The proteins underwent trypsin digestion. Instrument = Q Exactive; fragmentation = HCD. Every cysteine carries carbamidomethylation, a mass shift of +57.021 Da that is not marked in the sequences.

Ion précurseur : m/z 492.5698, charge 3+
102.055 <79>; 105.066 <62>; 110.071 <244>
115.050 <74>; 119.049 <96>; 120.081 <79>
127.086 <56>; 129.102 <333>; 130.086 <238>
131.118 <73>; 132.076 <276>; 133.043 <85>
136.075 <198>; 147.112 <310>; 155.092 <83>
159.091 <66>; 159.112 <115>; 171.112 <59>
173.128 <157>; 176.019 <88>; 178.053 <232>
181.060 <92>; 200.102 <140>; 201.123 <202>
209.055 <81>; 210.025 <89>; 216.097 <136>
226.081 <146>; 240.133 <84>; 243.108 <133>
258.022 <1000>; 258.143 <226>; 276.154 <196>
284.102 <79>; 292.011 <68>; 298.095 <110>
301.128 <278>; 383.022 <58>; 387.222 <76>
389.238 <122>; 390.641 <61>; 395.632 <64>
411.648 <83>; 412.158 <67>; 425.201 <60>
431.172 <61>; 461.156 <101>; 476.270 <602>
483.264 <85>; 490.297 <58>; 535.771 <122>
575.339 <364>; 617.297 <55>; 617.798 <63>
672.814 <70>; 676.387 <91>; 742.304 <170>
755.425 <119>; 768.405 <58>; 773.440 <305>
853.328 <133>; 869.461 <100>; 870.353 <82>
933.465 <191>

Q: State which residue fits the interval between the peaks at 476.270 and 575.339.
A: A residue mass of 99.068, that of valine (V), matches the observed gap of 99.069.

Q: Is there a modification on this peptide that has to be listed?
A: No modification to report.

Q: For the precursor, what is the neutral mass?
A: 1474.688 Da; that is (m/z − 1.00728) times 3.

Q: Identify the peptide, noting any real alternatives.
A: NQYHCPTVSLEK
Confidence: almost certain, 99%
Other possibilities: none in contention

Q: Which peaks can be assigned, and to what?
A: y1 (147.112), y2 (276.154), y3 (389.238), y4 (476.270), y5 (575.339), y6 (676.387), y7 (773.440), y7++ (387.222), y8 (933.465), y9++ (535.771), y10++ (617.297), b2 (243.108), y1-H2O (129.102), y1-NH3 (130.086), y2-H2O (258.143), y7-H2O (755.425), y11-NH3++ (672.814), b2-NH3 (226.081), int. TV-CO (173.128), int. TV (201.123), int. HC (298.095), int. YH (301.128), int. YHC (461.156), imm E (102.055), imm H (110.071), imm C(cam) (133.043), imm Y (136.075), y10++ 13C (617.798)

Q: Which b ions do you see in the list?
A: b2.

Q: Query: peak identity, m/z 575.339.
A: m/z 575.339 is labelled y5, which refers to the last 5 residues (VSLEK), charge 1+.

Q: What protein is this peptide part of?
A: Large ribosomal subunit protein uL15 (rpl27a, P48160, Dictyostelium discoideum), residues 66 to 77.